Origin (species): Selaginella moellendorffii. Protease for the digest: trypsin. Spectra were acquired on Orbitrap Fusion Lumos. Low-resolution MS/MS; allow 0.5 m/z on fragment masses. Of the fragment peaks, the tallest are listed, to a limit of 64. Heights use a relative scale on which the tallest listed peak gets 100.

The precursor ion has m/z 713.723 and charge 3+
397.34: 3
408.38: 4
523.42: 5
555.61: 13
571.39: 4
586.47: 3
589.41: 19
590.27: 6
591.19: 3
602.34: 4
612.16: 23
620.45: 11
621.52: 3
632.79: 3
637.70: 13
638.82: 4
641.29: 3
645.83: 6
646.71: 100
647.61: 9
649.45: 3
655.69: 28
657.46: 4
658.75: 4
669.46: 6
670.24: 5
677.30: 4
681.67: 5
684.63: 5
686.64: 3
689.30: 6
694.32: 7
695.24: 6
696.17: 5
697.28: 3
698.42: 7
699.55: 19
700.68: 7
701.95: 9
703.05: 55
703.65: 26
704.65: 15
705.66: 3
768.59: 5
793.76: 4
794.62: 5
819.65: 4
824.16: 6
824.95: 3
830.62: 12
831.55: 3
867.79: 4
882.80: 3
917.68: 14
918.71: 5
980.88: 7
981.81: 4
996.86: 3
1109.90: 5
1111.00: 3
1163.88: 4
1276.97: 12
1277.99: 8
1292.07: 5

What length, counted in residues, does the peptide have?
Peptide length = 21 residues.

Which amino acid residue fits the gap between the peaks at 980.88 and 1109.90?
Spacing 129.02 -> glutamate (E), residue mass 129.04.

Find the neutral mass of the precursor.
2138.147 Da, i.e. (m/z − 1.00728) × 3.

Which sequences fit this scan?
ADGTLKPIAIELSLPPDSSSK
Probability: 98%
Competing matches: none close

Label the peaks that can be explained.
408.38  y4
523.42  y5
555.61  b11^2
586.47  b6
612.16  b12^2
620.45  y6
621.52  y6 iso1
646.71  b13-H2O^2
655.69  b13^2
699.55  y7-H2O
700.68  y7-H2O iso1
703.05  b14-H2O^2
830.62  y8
831.55  y8 iso1
867.79  b9
917.68  y9
918.71  y9 iso1
980.88  b10
981.81  b10 iso1
1109.90  b11
1111.00  b11 iso1

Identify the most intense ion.
Peak at m/z 646.71, assigned b13-H2O^2: the first 13 residues (ADGTLKPIAIELS), charge 2+ after loss of water.